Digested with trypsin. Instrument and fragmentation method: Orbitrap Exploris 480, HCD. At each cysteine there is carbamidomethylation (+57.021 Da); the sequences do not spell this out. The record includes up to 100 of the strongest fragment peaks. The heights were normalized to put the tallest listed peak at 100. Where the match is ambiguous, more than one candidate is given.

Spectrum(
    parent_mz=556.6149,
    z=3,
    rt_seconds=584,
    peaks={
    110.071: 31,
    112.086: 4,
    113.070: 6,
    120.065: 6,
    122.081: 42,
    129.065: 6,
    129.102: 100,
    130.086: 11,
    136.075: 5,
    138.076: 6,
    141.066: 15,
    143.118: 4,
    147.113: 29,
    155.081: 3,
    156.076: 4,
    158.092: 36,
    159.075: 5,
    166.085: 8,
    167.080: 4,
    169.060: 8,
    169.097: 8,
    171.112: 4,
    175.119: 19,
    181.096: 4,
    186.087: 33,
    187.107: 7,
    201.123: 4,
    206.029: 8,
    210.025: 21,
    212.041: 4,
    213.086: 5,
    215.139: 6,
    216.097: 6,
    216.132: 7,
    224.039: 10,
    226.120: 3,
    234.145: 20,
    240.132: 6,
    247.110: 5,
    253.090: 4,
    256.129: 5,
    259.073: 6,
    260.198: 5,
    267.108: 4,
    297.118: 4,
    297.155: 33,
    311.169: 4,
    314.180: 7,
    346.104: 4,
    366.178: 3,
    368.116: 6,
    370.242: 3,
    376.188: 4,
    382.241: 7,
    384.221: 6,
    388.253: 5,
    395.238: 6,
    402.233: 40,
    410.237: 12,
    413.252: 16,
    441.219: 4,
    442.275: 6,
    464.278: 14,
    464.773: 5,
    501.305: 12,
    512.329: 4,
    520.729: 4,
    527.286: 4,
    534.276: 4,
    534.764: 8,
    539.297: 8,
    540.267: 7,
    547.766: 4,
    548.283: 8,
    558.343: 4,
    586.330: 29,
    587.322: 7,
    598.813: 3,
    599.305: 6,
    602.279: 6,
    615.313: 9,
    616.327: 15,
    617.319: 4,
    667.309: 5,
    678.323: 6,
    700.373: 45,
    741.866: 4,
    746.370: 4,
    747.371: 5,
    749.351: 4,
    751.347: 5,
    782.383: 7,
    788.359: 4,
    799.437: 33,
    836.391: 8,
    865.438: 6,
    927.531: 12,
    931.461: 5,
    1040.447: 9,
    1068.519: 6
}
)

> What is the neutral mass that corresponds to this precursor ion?
In daltons, 1666.823, from (m/z − 1.00728) × 3.

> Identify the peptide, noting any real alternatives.
NANTAKHDTVDVPASK
Chance of being right: 0.99

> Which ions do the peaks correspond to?
147.113 is y1, 234.145 is y2, 402.233 is y4, 501.305 is y5, 616.327 is y6, 931.461 is y9, 1068.519 is y10, 534.764 is y10(2+), 598.813 is y11(2+), 186.087 is b2, 129.102 is y1-H2O, 130.086 is y1-NH3, 216.132 is y2-H2O, 384.221 is y4-H2O, 599.305 is y6-NH3, 169.060 is b2-NH3, 158.092 is a2, 256.129 is internal PAS, 110.071 is immonium H
Another precursor seems to contribute: GQKVNPISNR, 2+, precursor 556.81. Ions: 175.119 is y1, 314.180 is b3, 413.252 is b4, 586.330 is y5, 700.373 is y6, 799.437 is y7, 927.531 is y8